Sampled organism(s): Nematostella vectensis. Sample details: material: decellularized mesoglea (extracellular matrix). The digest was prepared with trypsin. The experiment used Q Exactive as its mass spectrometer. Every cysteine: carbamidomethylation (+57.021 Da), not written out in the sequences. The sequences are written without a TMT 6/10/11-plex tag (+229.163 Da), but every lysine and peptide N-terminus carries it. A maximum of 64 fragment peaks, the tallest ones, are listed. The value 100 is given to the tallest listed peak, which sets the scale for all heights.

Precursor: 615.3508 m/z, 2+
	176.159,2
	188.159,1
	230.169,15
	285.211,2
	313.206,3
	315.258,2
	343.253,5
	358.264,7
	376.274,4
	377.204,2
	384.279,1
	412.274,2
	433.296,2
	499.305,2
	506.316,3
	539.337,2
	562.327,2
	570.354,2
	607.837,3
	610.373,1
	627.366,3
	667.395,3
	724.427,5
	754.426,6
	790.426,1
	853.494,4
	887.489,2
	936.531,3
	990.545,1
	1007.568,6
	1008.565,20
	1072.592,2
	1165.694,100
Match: M(+15.99)VSGAYK, probability 90%
PTMs: oxidation on M1
Bond coverage: 6 of 6
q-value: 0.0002
Protein's organism: Nematostella vectensis
Residues whose order the peaks leave open: none
Assignments: cleaved tag = 230.169 | y1-H2O = 358.264 | y1 = 376.274 | b1 = 377.204 | b2-CH4SO = 412.274 | b3-CH4SO = 499.305 | y2 = 539.337 | y3 = 610.373 | b5-CH4SO = 627.366 | y4 = 667.395 | y5 = 754.426 | b6-CH4SO = 790.426 | y6 = 853.494